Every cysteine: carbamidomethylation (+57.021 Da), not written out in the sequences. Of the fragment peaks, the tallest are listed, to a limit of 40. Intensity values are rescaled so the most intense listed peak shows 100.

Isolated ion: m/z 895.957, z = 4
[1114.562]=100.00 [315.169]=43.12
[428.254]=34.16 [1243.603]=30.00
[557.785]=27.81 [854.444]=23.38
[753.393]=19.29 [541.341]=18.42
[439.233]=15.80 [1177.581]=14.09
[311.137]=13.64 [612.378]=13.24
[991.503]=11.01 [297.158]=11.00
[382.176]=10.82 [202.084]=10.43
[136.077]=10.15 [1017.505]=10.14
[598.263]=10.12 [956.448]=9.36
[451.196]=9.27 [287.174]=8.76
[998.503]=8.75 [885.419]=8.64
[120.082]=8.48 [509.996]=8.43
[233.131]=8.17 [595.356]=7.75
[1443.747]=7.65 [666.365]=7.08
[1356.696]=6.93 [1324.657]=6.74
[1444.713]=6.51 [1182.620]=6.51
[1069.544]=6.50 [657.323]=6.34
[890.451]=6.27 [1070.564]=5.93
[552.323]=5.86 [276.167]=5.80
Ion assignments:
* 276.167 = y2
* 439.233 = y3
* 552.323 = y4
* 666.365 = y5
* 753.393 = y6
* 854.444 = y7
* 1017.505 = y8
* 1114.562 = y9
* 557.785 = y9^2
* 1243.603 = y10
* 1356.696 = y11
* 202.084 = b2
* 315.169 = b3
* 428.254 = b4
* 541.341 = b5
* 612.378 = b6
* 297.158 = b3-H2O
* 595.356 = b6-NH3
* 287.174 = a3
* 136.077 = immonium Y
Best hit: NSLLIAPMPTASTAQILGN[+0.9840]NESIEPYTSNIYTR (unlikely); or NSLLIAPMPTASTAQILGNN[+0.9840]ESIEPYTSNIYTR (unlikely); or NSLLIAPMPTASTAQ[+0.9840]ILGNNESIEPYTSNIYTR (unlikely)
These differ only in where the modification sits.
From protein: Ribonucleoside-diphosphate reductase large subunit (RRM1, P23921); Residues: 595-627; Taxon: Homo sapiens; Observed mass: 3579.799 Da

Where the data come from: The sample was obtained from Homo sapiens. The proteins underwent trypsin digestion. The technique used to fragment the peptides was HCD.